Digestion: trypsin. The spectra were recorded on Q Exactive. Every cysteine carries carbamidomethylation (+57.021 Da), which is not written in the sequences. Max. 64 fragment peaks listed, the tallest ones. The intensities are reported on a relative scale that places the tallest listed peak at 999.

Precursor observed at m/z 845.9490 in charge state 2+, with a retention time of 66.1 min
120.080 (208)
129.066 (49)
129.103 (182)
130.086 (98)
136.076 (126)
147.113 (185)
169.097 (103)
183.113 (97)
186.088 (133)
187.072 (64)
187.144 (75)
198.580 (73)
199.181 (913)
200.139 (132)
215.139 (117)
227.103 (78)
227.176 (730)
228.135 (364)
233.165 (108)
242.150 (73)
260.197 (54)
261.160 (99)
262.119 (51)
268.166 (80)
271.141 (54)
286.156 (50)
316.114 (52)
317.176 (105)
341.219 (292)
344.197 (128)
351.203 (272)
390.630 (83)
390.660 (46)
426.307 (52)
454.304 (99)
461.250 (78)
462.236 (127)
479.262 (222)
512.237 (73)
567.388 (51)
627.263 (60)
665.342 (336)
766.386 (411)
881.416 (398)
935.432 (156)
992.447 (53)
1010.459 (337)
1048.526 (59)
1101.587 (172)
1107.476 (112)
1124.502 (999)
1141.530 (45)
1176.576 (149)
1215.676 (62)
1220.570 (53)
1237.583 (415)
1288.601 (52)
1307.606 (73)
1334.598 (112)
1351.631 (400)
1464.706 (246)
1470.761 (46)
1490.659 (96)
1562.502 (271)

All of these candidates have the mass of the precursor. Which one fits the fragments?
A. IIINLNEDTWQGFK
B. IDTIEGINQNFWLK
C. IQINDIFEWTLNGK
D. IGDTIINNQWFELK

Option A, IIINLNEDTWQGFK. Number of matched b and y ions: 14 for A, 2 for B, 2 for C and 2 for D.

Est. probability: 0.90
Peak labels: 120.080: imm F, 129.103: y1-H2O, 130.086: y1-NH3, 147.113: y1, 186.088: QG internal, 199.181: a2, 200.139: IN-CO internal, 227.176: b2, 228.135: IN internal, 341.219: IIN internal, 351.203: y3, 426.307: a4, 454.304: b4, 461.250: y4-H2O, 462.236: y4-NH3, 479.262: y4, 567.388: b5, 665.342: y5, 766.386: y6, 881.416: y7, 992.447: y8-H2O, 1010.459: y8, 1107.476: y9-NH3, 1124.502: y9, 1220.570: y10-NH3, 1237.583: y10, 1334.598: y11-NH3, 1351.631: y11, 1464.706: y12